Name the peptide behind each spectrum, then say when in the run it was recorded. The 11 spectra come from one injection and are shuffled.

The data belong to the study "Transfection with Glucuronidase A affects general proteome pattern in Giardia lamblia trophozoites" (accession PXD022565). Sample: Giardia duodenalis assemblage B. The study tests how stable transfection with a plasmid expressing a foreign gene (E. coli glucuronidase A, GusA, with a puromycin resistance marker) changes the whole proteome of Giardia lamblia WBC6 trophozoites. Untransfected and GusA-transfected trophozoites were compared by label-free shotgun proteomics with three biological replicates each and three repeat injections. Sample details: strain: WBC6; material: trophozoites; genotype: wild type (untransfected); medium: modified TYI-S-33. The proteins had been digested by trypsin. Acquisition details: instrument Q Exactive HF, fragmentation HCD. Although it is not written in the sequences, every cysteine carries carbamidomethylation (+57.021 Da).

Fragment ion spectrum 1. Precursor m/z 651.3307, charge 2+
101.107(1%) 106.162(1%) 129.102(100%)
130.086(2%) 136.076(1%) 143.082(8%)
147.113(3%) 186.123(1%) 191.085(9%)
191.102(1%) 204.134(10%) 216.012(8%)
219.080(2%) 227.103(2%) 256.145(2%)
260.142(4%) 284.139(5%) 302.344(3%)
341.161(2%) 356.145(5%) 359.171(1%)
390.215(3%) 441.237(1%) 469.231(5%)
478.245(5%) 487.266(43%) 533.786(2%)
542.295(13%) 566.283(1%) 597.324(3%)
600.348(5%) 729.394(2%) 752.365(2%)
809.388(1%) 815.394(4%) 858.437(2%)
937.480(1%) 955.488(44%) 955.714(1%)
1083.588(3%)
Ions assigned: 147.113 = y1 +K, 204.134 = y2 +G, 390.215 = y3 +W, 487.266 = y4 +P, 600.348 = y5 +I, 729.394 = y6 +E, 858.437 = y7 +E, 955.488 = y8 +P, 478.245 = y8++, 1083.588 = y9 +K, 542.295 = y9++, 219.080 = b2 +SM, 815.394 = b7, 129.102 = y1-H2O, 130.086 = y1-NH3, 186.123 = y2-H2O, 937.480 = y8-H2O, 533.786 = y9-NH3++, 191.085 = a2, 227.103 = int PE, 256.145 = int PW-CO, 260.142 = int MK, 284.139 = int PW, 341.161 = int PWG, 356.145 = int PEE, 469.231 = int PEEI, 566.283 = int PEEIP, 752.365 = int PEEIPW, 101.107 = imm K
Call: SMKPEEIPWGK (firm)
RT: 30.0 min

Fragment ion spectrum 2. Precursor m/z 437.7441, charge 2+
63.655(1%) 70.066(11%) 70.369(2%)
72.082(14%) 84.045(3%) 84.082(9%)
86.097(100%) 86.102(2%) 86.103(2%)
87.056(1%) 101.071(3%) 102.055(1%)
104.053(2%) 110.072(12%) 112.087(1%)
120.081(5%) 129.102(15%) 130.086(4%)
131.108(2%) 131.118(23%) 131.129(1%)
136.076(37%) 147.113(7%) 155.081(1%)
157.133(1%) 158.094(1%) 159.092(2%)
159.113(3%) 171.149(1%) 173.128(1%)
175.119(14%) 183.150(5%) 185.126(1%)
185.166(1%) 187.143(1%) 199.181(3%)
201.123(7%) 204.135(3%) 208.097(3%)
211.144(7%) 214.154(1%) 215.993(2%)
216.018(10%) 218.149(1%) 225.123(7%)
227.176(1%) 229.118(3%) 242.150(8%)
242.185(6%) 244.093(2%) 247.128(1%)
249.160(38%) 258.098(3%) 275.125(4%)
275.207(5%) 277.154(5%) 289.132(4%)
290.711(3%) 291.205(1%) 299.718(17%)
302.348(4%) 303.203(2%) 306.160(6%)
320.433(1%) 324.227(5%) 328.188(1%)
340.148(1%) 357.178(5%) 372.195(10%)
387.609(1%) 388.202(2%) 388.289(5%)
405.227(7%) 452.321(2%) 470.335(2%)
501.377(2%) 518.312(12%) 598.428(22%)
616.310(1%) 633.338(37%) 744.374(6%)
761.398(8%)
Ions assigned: 175.119 = y1 +R, 306.160 = y2 +M, 405.227 = y3 +V, 518.312 = y4 +L, 633.338 = y5 +D, 761.398 = y6 +Q, 242.150 = b2 +LQ, 357.178 = b3 +D, 158.094 = y1-NH3, 289.132 = y2-NH3, 388.202 = y3-NH3, 616.310 = y5-NH3, 744.374 = y6-NH3, 372.195 = y6-H2O++, 225.123 = b2-NH3, 340.148 = b3-NH3, 214.154 = a2, 201.123 = int DL-CO, 229.118 = int DL, 244.093 = int QD, 328.188 = int DLV, 72.082 = imm V, 84.045 = imm Q-NH3, 86.097 = imm L/I, 101.071 = imm Q, 104.053 = imm M, 112.087 = imm R-NH3
Call: LQDLVMR (firm)
RT: 26.1 min

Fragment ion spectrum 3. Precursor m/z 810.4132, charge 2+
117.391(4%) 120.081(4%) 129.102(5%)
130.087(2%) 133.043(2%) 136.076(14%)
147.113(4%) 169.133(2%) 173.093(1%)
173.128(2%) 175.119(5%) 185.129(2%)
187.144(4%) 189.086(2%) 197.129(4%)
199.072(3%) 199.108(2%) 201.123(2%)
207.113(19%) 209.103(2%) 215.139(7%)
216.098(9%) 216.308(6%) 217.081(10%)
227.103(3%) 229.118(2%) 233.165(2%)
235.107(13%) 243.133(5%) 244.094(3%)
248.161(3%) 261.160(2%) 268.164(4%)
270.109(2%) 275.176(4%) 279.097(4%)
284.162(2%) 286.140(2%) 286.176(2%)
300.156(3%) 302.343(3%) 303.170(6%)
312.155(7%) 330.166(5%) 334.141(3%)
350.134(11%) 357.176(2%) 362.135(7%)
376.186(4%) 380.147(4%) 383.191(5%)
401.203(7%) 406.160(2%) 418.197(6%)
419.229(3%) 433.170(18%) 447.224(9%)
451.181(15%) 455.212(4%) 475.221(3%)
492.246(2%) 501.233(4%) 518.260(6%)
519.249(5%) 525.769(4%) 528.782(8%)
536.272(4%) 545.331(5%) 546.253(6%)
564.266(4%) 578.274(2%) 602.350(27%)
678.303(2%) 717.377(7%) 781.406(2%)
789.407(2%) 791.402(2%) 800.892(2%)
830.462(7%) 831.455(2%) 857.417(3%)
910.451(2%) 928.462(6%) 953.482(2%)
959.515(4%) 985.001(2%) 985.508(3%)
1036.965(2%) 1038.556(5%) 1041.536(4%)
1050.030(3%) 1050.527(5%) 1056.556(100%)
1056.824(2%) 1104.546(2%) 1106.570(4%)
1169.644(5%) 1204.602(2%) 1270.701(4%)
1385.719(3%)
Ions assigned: 147.113 = y1 +K, 248.161 = y2 +T, 545.331 = y5 +PSL, 602.350 = y6 +G, 717.377 = y7 +D, 830.462 = y8 +L, 1056.556 = y10 +PE, 528.782 = y10++, 1169.644 = y11 +L, 1385.719 = y13 +DT, 235.107 = b2 +AY, 350.134 = b3 +D, 451.181 = b4 +T, 564.266 = b5 +L, 129.102 = y1-H2O, 130.087 = y1-NH3, 1038.556 = y10-H2O, 433.170 = b4-H2O, 546.253 = b5-H2O, 207.113 = a2, 536.272 = a5, 173.128 = int SL-CO, 187.144 = int TL-CO, 189.086 = int DT-CO, 197.129 = int TL-H2O, 199.072 = int DT-H2O, 199.108 = int PE-CO, 201.123 = int SL, 215.139 = int TL, 217.081 = int DT, 227.103 = int PE, 229.118 = int LD, 243.133 = int EL, 270.109 = int DGP, 279.097 = int YD, 286.140 = int LDG, 312.155 = int DTL-H2O, 330.166 = int DTL, 362.135 = int YDT-H2O, 380.147 = int YDT, 383.191 = int LDGP, 455.212 = int PELD, 136.076 = imm Y
Call: AYDTLPELDGPSLTK (firm)
RT: 40.2 min

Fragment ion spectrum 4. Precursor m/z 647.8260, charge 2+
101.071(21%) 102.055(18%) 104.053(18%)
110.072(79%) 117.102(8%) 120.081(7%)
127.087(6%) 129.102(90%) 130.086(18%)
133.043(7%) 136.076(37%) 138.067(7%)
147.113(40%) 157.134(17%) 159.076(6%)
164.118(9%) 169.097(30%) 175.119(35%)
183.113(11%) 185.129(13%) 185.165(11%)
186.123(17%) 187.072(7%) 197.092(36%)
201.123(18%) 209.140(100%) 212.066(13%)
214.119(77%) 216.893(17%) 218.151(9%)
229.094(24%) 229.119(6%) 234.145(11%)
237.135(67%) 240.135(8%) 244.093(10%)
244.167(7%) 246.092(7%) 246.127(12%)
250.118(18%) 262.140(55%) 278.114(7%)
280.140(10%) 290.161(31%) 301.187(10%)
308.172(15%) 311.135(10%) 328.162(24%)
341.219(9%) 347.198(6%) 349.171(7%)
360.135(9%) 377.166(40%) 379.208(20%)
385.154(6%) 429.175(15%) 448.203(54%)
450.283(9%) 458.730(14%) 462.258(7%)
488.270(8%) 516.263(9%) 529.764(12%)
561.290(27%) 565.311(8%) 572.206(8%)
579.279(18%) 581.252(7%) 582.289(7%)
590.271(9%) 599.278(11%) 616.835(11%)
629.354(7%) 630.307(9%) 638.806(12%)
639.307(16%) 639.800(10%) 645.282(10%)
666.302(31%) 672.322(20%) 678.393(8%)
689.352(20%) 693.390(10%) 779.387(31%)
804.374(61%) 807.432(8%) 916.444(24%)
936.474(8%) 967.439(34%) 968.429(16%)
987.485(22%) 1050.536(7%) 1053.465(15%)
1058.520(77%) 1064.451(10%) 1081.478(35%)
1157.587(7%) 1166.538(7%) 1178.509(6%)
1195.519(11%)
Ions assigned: 175.119 = y1 +R, 666.302 = y5, 779.387 = y6 +L, 916.444 = y7 +H, 458.730 = y7++, 987.485 = y8 +A, 1058.520 = y9 +A, 529.764 = y9++, 1157.587 = y10 +V, 237.135 = b2 +HV, 308.172 = b3 +A, 379.208 = b4 +A, 516.263 = b5 +H, 629.354 = b6 +L, 290.161 = b3-H2O, 209.140 = a2, 488.270 = a5, 639.307 = precursor-NH3++, 280.140 = int AAH, 110.072 = imm H, 120.081 = imm F, 133.043 = imm C(cam)
Call: HVAAHLSPCFR (firm)
RT: 21.2 min

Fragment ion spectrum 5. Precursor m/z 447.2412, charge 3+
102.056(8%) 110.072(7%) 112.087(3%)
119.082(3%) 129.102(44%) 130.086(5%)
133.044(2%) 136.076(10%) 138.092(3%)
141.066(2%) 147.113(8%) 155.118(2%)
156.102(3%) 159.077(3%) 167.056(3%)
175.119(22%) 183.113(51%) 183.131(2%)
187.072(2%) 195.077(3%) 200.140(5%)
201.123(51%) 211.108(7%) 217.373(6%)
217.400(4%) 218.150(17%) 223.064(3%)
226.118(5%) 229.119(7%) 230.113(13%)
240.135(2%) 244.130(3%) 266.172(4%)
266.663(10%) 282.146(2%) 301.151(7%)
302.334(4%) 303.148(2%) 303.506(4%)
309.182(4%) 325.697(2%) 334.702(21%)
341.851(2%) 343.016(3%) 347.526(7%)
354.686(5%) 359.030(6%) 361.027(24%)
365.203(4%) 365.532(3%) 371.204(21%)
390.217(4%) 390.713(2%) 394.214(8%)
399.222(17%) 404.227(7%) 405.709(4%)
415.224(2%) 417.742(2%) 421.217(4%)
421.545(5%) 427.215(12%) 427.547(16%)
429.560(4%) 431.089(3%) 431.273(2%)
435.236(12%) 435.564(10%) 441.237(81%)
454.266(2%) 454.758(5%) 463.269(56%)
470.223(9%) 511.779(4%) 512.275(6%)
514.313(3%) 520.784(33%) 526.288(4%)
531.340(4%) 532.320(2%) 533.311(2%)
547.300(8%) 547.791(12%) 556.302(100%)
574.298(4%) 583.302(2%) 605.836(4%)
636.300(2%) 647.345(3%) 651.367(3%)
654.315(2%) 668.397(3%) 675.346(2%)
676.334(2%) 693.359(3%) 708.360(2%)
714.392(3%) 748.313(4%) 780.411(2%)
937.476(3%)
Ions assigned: 175.119 = y1 +R, 531.340 = y4 +SLR, 266.172 = y4++, 668.397 = y5 +H, 334.702 = y5++, 399.222 = y6++ +E, 463.269 = y7++ +K, 520.784 = y8++ +D, 347.526 = y8+++, 556.302 = y9++ +A, 371.204 = y9+++, 605.836 = y10++ +V, 404.227 = y10+++, 229.119 = b2 +EV, 583.302 = b10++, 514.313 = y4-NH3, 651.367 = y5-NH3, 325.697 = y5-H2O++, 780.411 = y6-NH3, 390.217 = y6-H2O++, 390.713 = y6-NH3++, 454.266 = y7-H2O++, 454.758 = y7-NH3++, 511.779 = y8-H2O++, 512.275 = y8-NH3++, 547.300 = y9-H2O++, 547.791 = y9-NH3++, 211.108 = b2-H2O, 282.146 = b3-H2O, 654.315 = b6-H2O, 574.298 = b10-H2O++, 102.056 = a1, 201.123 = a2, 441.237 = precursor-H2O+++, 159.077 = int AD-CO, 187.072 = int AD, 244.130 = int DK, 110.072 = imm H, 112.087 = imm R-NH3
Call: EVADKEHSLRR (firm)
RT: 11.9 min

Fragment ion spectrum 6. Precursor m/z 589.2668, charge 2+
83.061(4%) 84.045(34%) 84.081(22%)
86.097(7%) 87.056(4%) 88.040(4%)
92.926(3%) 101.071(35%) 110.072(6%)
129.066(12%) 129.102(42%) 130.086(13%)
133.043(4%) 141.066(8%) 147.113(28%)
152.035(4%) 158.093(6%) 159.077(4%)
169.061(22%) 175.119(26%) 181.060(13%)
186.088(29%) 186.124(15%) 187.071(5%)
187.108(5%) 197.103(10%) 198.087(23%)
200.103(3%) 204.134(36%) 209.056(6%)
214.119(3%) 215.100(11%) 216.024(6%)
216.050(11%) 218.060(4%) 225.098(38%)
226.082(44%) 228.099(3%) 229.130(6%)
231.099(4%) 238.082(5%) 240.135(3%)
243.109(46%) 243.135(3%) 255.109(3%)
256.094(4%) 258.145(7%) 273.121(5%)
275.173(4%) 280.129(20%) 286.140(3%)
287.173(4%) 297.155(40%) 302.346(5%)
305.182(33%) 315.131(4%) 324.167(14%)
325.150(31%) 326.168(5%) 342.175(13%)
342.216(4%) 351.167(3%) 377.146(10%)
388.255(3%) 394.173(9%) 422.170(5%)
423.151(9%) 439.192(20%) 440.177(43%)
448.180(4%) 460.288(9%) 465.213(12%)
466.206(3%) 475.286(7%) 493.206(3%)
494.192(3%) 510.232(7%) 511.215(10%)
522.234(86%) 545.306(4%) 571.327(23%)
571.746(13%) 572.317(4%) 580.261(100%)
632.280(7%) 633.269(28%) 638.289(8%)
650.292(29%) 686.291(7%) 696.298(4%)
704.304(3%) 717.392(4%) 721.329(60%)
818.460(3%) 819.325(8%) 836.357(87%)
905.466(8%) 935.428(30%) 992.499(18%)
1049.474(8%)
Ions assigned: 147.113 = y1 +K, 204.134 = y2 +G, 305.182 = y3 +T, 465.213 = y4 +C, 522.234 = y5 +G, 650.292 = y6 +Q, 721.329 = y7 +A, 836.357 = y8 +D, 935.428 = y9 +V, 1049.474 = y10 +N, 243.109 = b2 +QN, 342.175 = b3 +V, 129.102 = y1-H2O, 130.086 = y1-NH3, 186.124 = y2-H2O, 187.108 = y2-NH3, 287.173 = y3-H2O, 632.280 = y6-H2O, 633.269 = y6-NH3, 704.304 = y7-NH3, 819.325 = y8-NH3, 225.098 = b2-H2O, 226.082 = b2-NH3, 324.167 = b3-H2O, 325.150 = b3-NH3, 439.192 = b4-H2O, 440.177 = b4-NH3, 510.232 = b5-H2O, 511.215 = b5-NH3, 638.289 = b6-H2O, 696.298 = b7-NH3, 101.071 = a1, 580.261 = precursor-H2O++, 141.066 = int TG-H2O, 158.093 = int QG-CO, 159.077 = int TG, 186.088 = int QG, 187.071 = int DA, 200.103 = int AQ, 214.119 = int NV, 215.100 = int VD, 218.060 = int GC, 286.140 = int VDA, 315.131 = int DAQ, 84.045 = imm Q-NH3, 84.081 = imm K-NH3, 87.056 = imm N, 88.040 = imm D, 133.043 = imm C(cam)
Call: QNVDAQGCTGK (firm)
RT: 12.0 min

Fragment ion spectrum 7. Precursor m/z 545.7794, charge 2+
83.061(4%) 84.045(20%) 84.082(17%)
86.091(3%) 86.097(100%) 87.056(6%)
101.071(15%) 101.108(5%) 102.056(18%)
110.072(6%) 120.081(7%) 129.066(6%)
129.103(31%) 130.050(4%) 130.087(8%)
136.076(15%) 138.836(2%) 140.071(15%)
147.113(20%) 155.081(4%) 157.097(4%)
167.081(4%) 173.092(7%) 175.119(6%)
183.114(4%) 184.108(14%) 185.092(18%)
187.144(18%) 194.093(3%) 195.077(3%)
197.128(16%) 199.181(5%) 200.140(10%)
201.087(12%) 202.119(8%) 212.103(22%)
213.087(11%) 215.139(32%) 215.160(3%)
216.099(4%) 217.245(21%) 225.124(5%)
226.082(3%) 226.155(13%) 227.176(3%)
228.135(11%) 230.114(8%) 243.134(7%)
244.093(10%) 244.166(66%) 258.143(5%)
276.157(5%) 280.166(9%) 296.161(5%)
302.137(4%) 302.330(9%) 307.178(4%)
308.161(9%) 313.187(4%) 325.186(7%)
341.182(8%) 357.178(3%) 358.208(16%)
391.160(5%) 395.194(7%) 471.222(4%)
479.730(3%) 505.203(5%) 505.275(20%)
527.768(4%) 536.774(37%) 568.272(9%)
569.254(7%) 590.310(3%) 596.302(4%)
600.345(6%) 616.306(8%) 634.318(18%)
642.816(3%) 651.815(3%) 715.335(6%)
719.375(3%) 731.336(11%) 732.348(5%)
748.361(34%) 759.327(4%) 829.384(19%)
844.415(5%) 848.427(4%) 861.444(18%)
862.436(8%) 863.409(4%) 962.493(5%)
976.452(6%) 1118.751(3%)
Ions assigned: 147.113 = y1 +K, 244.166 = y2 +P, 358.208 = y3 +N, 505.275 = y4 +F, 634.318 = y5 +E, 748.361 = y6 +N, 861.444 = y7 +L, 962.493 = y8 +T, 230.114 = b2 +QT, 129.103 = y1-H2O, 130.087 = y1-NH3, 226.155 = y2-H2O, 341.182 = y3-NH3, 616.306 = y5-H2O, 731.336 = y6-NH3, 844.415 = y7-NH3, 212.103 = b2-H2O, 213.087 = b2-NH3, 325.186 = b3-H2O, 568.272 = b5-H2O, 569.254 = b5-NH3, 715.335 = b6-H2O, 829.384 = b7-H2O, 101.071 = a1, 202.119 = a2, 536.774 = precursor-H2O++, 187.144 = int TL-CO, 197.128 = int TL-H2O, 200.140 = int LN-CO, 215.139 = int TL, 216.099 = int NE-CO, 226.082 = int NE-H2O, 228.135 = int LN, 244.093 = int NE, 357.178 = int LNE, 391.160 = int NEF, 505.203 = int NEFN, 84.045 = imm E-H2O, 84.082 = imm K-NH3, 86.097 = imm L/I, 87.056 = imm N, 101.108 = imm K, 102.056 = imm E, 120.081 = imm F
Call: QTLNEFNPK (firm)
RT: 23.3 min

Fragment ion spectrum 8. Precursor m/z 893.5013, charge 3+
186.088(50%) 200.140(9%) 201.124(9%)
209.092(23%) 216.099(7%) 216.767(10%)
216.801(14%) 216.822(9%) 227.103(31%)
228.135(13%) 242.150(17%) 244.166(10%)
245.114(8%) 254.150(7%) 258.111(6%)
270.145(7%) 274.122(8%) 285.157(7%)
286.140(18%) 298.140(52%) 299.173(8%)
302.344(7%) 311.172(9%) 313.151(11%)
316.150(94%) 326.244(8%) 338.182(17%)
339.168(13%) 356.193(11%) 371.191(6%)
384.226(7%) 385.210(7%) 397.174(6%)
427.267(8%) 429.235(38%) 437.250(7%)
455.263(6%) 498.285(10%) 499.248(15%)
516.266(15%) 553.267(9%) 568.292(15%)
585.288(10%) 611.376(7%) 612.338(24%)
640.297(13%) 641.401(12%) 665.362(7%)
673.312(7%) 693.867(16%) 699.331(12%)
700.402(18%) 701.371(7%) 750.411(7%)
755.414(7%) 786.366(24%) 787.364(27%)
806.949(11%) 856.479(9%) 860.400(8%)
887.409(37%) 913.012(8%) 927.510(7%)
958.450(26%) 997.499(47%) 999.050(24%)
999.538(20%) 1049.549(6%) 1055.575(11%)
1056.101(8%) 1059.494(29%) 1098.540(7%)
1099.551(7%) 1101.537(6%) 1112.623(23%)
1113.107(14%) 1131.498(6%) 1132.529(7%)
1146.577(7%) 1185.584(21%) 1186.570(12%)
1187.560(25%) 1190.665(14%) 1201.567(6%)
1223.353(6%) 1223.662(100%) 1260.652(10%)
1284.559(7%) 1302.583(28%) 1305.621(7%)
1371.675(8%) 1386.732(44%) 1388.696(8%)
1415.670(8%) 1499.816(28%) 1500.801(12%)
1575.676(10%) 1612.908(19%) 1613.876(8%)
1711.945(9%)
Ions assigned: 700.402 = y5, 927.510 = y7 +NL, 1055.575 = y8 +Q, 1223.662 = y10 +PA, 612.338 = y10++, 1386.732 = y11 +Y, 693.867 = y11++, 1499.816 = y12 +L, 750.411 = y12++, 1612.908 = y13 +I, 806.949 = y13++, 1711.945 = y14 +V, 856.479 = y14++, 999.050 = y17++ +GDI, 1112.623 = y19++ +NL, 1190.665 = y21++ +GV, 186.088 = b2 +AN, 299.173 = b3 +L, 356.193 = b4 +G, 455.263 = b5 +V, 338.182 = b4-H2O, 339.168 = b4-NH3, 437.250 = b5-H2O, 665.362 = b7-NH3, 1049.549 = b11-NH3, 427.267 = a5, 285.157 = int NLG, 286.140 = int LGD, 326.244 = int IVI, 384.226 = int NLGV, 385.210 = int GDIV
Call: ANLGVNLGDIVILYPAQNLPYHKR (firm)
RT: 53.0 min

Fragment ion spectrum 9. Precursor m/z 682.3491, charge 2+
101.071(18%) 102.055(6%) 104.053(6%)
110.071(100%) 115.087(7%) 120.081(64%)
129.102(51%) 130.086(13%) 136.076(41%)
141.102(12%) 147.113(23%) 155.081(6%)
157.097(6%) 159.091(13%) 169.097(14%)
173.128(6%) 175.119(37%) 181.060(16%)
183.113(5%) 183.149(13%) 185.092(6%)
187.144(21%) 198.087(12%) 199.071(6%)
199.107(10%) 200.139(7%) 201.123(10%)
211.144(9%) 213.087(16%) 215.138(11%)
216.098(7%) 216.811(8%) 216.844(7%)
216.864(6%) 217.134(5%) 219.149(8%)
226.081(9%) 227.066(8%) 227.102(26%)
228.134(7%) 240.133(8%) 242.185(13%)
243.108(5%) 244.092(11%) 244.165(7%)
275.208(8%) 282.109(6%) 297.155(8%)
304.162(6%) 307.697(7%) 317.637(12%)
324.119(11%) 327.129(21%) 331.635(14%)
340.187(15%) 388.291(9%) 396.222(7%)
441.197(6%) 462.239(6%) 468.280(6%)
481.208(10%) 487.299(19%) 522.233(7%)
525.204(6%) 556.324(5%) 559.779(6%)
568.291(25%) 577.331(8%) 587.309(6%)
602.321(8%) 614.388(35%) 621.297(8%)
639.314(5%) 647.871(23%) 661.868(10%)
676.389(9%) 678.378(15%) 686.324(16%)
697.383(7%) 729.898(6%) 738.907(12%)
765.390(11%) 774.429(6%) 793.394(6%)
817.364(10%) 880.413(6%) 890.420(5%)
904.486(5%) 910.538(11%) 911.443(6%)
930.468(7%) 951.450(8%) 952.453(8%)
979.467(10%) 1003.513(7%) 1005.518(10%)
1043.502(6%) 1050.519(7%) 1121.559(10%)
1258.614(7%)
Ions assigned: 175.119 = y1 +R, 678.378 = y5, 793.394 = y6 +D, 979.467 = y7 +W, 568.291 = y8++ +R, 686.324 = b5, 890.420 = b7 +GF, 1003.513 = b8 +L, 559.779 = y8-NH3++, 201.123 = a2, 120.081 = imm F, 159.091 = imm W
Call: LDRWDGFLWR (firm)
RT: 45.0 min

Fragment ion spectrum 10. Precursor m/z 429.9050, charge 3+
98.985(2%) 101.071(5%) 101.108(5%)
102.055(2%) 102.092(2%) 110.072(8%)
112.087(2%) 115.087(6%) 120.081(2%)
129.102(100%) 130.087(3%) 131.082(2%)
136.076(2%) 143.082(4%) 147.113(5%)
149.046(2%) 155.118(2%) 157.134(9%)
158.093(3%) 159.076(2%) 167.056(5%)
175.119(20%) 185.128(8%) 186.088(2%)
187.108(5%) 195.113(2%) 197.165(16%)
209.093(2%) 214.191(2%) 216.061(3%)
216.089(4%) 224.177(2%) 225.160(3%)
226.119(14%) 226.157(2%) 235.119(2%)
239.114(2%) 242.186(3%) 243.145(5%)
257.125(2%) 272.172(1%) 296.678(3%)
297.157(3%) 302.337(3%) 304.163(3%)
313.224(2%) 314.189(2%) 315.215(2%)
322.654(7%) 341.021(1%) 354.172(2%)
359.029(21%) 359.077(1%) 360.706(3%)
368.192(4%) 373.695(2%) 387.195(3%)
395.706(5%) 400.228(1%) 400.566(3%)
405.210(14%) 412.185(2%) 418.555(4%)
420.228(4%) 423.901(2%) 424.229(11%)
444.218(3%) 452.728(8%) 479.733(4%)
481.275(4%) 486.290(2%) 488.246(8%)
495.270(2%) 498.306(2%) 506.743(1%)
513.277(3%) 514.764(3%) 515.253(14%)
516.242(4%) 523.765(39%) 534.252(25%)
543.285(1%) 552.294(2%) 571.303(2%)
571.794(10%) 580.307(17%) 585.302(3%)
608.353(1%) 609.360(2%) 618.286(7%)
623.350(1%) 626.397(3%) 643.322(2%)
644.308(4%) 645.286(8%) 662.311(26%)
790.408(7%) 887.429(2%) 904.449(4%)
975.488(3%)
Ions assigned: 175.119 = y1 +R, 304.163 = y2 +E, 405.210 = y3 +T, 534.252 = y4 +E, 662.311 = y5 +Q, 790.408 = y6 +K, 395.706 = y6++, 904.449 = y7 +N, 452.728 = y7++, 975.488 = y8 +A, 488.246 = y8++, 523.765 = y9++ +A, 580.307 = y10++ +I, 242.186 = b2 +KI, 313.224 = b3 +A, 498.306 = b5 +AN, 626.397 = b6 +K, 158.093 = y1-NH3, 387.195 = y3-H2O, 516.242 = y4-H2O, 645.286 = y5-NH3, 322.654 = y5-H2O++, 887.429 = y7-NH3, 444.218 = y7-NH3++, 479.733 = y8-NH3++, 514.764 = y9-H2O++, 515.253 = y9-NH3++, 571.303 = y10-H2O++, 571.794 = y10-NH3++, 224.177 = b2-H2O, 225.160 = b2-NH3, 481.275 = b5-NH3, 101.108 = a1, 214.191 = a2, 423.901 = precursor-H2O+++, 424.229 = precursor-NH3+++, 115.087 = int AA-CO, 143.082 = int AA, 157.134 = int IA-CO, 185.128 = int IA, 186.088 = int AN, 243.145 = int NK, 257.125 = int AAN, 101.071 = imm Q, 102.055 = imm E, 112.087 = imm R-NH3
Call: KIAANKQETER (firm)
RT: 11.4 min

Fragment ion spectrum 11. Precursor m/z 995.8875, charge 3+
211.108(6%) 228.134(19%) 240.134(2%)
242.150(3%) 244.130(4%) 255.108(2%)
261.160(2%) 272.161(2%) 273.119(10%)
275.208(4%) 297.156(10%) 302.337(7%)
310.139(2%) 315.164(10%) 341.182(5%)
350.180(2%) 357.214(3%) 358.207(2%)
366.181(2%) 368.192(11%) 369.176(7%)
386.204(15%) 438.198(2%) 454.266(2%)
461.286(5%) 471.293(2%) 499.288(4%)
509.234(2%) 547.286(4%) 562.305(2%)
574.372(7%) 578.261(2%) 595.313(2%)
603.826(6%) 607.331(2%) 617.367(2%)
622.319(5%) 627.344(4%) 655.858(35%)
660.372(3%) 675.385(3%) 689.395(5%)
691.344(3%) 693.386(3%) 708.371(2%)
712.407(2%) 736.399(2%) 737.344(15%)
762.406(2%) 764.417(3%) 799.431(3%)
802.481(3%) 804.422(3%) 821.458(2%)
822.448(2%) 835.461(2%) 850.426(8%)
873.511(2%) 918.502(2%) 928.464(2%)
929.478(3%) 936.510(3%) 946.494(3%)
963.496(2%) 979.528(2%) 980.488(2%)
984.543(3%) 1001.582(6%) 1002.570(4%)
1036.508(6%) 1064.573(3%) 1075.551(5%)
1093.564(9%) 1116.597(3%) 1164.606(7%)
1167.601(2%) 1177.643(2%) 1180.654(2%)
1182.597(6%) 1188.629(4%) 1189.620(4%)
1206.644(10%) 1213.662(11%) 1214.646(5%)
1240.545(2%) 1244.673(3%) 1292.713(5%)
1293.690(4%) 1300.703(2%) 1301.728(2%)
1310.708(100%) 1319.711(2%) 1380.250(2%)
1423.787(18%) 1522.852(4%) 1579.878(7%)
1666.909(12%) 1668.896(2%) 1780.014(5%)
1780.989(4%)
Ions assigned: 275.208 = y2 +KK, 461.286 = y3 +W, 574.372 = y4 +I, 689.395 = y5 +D, 802.481 = y6 +I, 873.511 = y7 +A, 1001.582 = y8 +Q, 1116.597 = y9 +D, 1213.662 = y10 +P, 607.331 = y10++, 1310.708 = y11 +P, 655.858 = y11++, 1423.787 = y12 +L, 712.407 = y12++, 1522.852 = y13 +V, 1579.878 = y14 +G, 1666.909 = y15 +S, 1780.014 = y16 +L, 1300.703 = y23++, 228.134 = b2 +IN, 315.164 = b3 +S, 386.204 = b4 +A, 499.288 = b5 +L, 627.344 = b6 +Q, 799.431 = b8 +TA, 946.494 = b9 +F, 1093.564 = b10 +F, 1206.644 = b11 +L, 1319.711 = b12 +L, 984.543 = y8-NH3, 1292.713 = y11-H2O, 1293.690 = y11-NH3, 211.108 = b2-NH3, 297.156 = b3-H2O, 368.192 = b4-H2O, 369.176 = b4-NH3, 929.478 = b9-NH3, 1075.551 = b10-H2O, 1188.629 = b11-H2O, 1189.620 = b11-NH3, 1301.728 = b12-H2O, 358.207 = a4, 471.293 = a5, 918.502 = a9, 242.150 = int LQ, 244.130 = int SGV, 255.108 = int NSA-H2O, 261.160 = int FL, 272.161 = int SAL, 273.119 = int NSA, 310.139 = int PPD, 357.214 = int LSGV, 366.181 = int AFF, 438.198 = int PPDQ, 509.234 = int PPDQA, 622.319 = int PPDQAI
Call: INSALQTAFFLLSGVLPPDQAIDIWKK (firm)
RT: 70.2 min